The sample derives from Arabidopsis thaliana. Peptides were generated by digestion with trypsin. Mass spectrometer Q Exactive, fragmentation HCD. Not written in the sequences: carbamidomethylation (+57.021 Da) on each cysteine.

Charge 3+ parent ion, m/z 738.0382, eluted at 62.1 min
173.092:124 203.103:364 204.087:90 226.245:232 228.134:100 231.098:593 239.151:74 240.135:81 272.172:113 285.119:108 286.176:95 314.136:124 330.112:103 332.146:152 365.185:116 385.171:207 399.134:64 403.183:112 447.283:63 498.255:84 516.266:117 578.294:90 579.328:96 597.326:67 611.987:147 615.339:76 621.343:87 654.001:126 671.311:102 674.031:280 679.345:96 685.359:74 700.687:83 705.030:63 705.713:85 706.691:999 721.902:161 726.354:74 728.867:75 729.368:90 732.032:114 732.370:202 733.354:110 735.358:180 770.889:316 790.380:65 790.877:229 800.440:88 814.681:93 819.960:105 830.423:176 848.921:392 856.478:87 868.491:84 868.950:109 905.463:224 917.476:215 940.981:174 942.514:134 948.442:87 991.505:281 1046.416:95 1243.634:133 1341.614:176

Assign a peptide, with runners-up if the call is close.
TETALVQKPVVGT(+79.97)ESNIAM(+15.99)K
Estimated probability: 90%
Next best: TETALVQKPVVGTES(+79.97)NIAM(+15.99)K - 10%

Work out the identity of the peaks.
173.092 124 TA internal
203.103 364 a2
204.087 90 ?
226.245 232 ?
228.134 100 VQ internal
231.098 593 b2
239.151 74 ?
240.135 81 ?
272.172 113 ?
285.119 108 ?
286.176 95 TAL internal
314.136 124 b3-H2O
330.112 103 ?
332.146 152 b3
365.185 116 y3
385.171 207 b4-H2O
399.134 64 ?
403.183 112 b4
447.283 63 ?
498.255 84 b5-H2O
516.266 117 b5
578.294 90 ?
579.328 96 ?
597.326 67 b6-H2O
611.987 147 ?
615.339 76 b6
621.343 87 ?
654.001 126 ?
671.311 102 y12^2+
674.031 280 ?
679.345 96 y6
685.359 74 ?
700.687 83 ?
705.030 63 ?
705.713 85 ?
706.691 999 ?
721.902 161 ?
726.354 74 ?
728.867 75 ?
729.368 90 ?
732.032 114 parent-H2O^3+
732.370 202 parent-H2O^3+ isotope
733.354 110 ?
735.358 180 y13^2+
770.889 316 ?
790.380 65 y7-H2O
790.877 229 y14-NH3^2+
800.440 88 ?
814.681 93 ?
819.960 105 ?
830.423 176 ?
848.921 392 y15^2+
856.478 87 y16-H3PO4^2+
868.491 84 ?
868.950 109 ?
905.463 224 y16^2+
917.476 215 ?
940.981 174 y17^2+
942.514 134 y18-H3PO4^2+
948.442 87 y9-H3PO4
991.505 281 y18^2+
1046.416 95 y9
1243.634 133 y12-H3PO4
1341.614 176 y12

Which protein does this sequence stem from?
Uncharacterized aarF domain-containing protein kinase At1g71810, chloroplastic (At1g71810, Q94BU1), residues 525 to 544 (other genes whose proteins hold it: 3).

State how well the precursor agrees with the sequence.
Since the calculated m/z is 738.0359, the error works out to +3.1 ppm.